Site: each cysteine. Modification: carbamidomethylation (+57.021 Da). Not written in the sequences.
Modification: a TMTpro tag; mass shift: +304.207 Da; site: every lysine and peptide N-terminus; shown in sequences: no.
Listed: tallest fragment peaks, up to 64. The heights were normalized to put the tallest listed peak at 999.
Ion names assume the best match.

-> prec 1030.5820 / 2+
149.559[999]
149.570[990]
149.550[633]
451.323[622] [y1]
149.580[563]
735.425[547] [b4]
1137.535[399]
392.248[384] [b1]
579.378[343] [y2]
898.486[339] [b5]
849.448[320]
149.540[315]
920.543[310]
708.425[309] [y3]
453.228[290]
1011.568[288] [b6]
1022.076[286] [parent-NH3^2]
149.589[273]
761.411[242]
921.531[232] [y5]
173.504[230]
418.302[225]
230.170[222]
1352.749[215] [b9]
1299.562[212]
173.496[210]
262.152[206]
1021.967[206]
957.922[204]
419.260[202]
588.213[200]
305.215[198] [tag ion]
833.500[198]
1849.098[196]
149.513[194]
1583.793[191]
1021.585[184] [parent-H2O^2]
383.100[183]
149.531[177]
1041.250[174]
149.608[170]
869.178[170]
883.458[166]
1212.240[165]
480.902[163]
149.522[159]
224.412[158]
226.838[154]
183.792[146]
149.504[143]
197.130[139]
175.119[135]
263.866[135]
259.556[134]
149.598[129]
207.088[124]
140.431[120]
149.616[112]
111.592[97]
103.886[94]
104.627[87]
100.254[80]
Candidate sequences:
1. SLTEYLQNVEQK 99%
Modifications: only the fixed ones
Theoretical neutral mass: 2059.1447 Da
Matched intensity: 25%
Backbone bonds with an ion: 8 of 11
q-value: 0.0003
Protein match: Kinesin-1 heavy chain (Kif5b, Q61768)
Taxon: Mus musculus
Residues the ladder does not order: L2-E4, N8-V9

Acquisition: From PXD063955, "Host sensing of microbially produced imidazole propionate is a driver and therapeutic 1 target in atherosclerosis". Species sampled: Mus musculus. Digestion enzyme: trypsin. Spectra were acquired by HCD fragmentation; the instrument was Orbitrap Fusion.